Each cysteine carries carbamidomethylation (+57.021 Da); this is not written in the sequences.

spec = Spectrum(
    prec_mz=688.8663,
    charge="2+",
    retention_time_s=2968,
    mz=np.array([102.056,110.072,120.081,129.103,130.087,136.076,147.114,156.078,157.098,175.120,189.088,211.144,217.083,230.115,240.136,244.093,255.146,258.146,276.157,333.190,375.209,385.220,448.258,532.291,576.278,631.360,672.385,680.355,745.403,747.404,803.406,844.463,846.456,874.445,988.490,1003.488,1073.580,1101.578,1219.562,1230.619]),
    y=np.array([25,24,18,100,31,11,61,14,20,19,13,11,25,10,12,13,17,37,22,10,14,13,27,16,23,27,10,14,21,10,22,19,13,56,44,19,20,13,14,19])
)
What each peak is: y(1) (147.11) | y(2) (276.16) | b(3) (385.22) | b(4) (532.29) | b(5) (631.36) | b(6) (745.40) | b(7) (874.45) | b(8) (988.49) | b(9) (1101.58) | b(10) (1230.62) | y(1)-H2O (129.10) | y(1)-NH3 (130.09) | y(2)-H2O (258.15) | a(7) (846.46) | a(9) (1073.58) | precursor-NH3++ (680.36) | internal-NE (244.09) | Imm-E (102.06) | Imm-F (120.08)
Leading candidate: RVEFVNENLEK
Conf.: 99%
Calculated mass: 1375.7096 Da
Error: +6.1 ppm
Matched intensity: 62%
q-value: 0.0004
Observed mass: 1375.718 Da
Residues whose order the peaks leave open: R1-E3
Probably co-isolated: GVSEEANLNETGR (2+), giving b(2) (157.10) | y(1) (175.12) | y(3) (333.19) | y(5) (576.28) | y(7) (803.41) | y(9) (1003.49) | y(11) (1219.56)

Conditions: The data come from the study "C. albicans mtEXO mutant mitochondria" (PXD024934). Sample origin: Candida albicans. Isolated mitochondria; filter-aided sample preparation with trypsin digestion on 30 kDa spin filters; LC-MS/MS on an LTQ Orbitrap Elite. Protein digestion was performed with trypsin. Data were collected with HCD fragmentation on LTQ Orbitrap Elite.